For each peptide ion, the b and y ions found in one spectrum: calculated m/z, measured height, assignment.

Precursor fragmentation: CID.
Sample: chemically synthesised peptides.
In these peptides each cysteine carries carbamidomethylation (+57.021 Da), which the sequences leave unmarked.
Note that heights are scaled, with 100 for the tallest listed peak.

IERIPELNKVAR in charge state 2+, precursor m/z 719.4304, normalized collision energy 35
- (243.134 4) b_2
- (246.156 1) y_2
- (345.224 1) y_3
- (399.235 29) b_3
- (415.248 1) y_7++
- (463.775 5) y_8++
- (473.319 4) y_4
- (483.274 2) b_8++
- (512.319 11) b_4
- (520.317 2) y_9++
- (547.322 1) b_9++
- (587.362 15) y_5
- (596.856 12) b_10++
- (598.367 100) y_10++
- (609.372 2) b_5
- (632.375 4) b_11++
- (662.888 4) y_11++
- (700.446 29) y_6
- (738.414 22) b_6
- (829.489 3) y_7
- (851.499 7) b_7
- (926.542 83) y_8
- (965.541 8) b_8
- (1039.626 38) y_9
- (1093.636 6) b_9
- (1192.705 2) b_10
- (1263.742 14) b_11

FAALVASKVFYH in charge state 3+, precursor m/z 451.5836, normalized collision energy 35
- (219.113 8) b_2
- (290.150 2) b_3
- (426.224 3) y_7++
- (466.208 1) y_3
- (475.758 6) y_8++
- (532.300 5) y_9++
- (565.277 1) y_4
- (567.819 100) y_10++
- (603.338 12) y_11++

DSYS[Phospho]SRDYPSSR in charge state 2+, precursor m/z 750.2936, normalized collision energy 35
- (440.717 2) y_7++
- (446.236 13) y_4
- (484.233 26) y_8++
- (533.128 1) b_4
- (567.732 7) y_9++
- (609.299 47) y_5
- (649.264 2) y_10++
- (663.238 1) b_11++
- (692.780 100) y_11++
- (724.326 4) y_6
- (776.261 2) b_6
- (891.288 16) b_7
- (967.459 1) y_8
- (1054.351 7) b_8